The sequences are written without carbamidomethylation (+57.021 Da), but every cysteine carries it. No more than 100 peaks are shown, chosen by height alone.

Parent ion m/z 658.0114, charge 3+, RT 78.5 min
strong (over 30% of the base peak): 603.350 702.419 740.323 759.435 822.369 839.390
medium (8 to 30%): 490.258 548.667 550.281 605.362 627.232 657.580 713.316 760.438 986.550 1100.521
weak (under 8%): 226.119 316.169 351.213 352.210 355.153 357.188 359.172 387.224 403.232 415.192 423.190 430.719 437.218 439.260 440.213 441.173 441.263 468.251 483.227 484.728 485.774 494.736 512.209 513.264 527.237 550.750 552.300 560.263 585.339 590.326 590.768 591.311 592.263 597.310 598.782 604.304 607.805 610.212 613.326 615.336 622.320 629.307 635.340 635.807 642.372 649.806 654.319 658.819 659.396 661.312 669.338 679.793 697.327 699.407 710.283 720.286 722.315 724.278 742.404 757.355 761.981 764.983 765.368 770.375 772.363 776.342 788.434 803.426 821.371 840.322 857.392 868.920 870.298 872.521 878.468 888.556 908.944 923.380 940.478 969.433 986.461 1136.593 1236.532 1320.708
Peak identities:
403.232,y4
490.258,y5
603.350,y6
702.419,y7
759.435,y8
872.521,y9
986.550,y10
441.173,b4
512.209,b5
627.232,b6
740.323,b7
839.390,b8
986.461,b9
1100.521,b10
585.339,y6-H2O
742.404,y8-NH3
610.212,b6-NH3
722.315,b7-H2O
821.371,b8-H2O
822.369,b8-NH3
969.433,b9-NH3
760.438,y8 13C
ID: DPNNADLVFNLGVLSANAK (firm)
Mods: none | Formula: C86H138N24O29 | Theoretical neutral mass: 1971.0062 Da | Mass error: +3.1 ppm | Explained intensity: 49% | Bond coverage: 12 of 18 | Protein match: Tetratricopeptide TPR_2 repeat protein (Fjoh_2585, A5FGQ1) | Precursor neutral mass: 1971.012 Da

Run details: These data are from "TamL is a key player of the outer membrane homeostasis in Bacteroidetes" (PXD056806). Material from Flavobacterium johnsoniae was analysed. The sample: medium: CYE medium. The digest was prepared with trypsin. Instrument for these spectra: timsTOF Pro.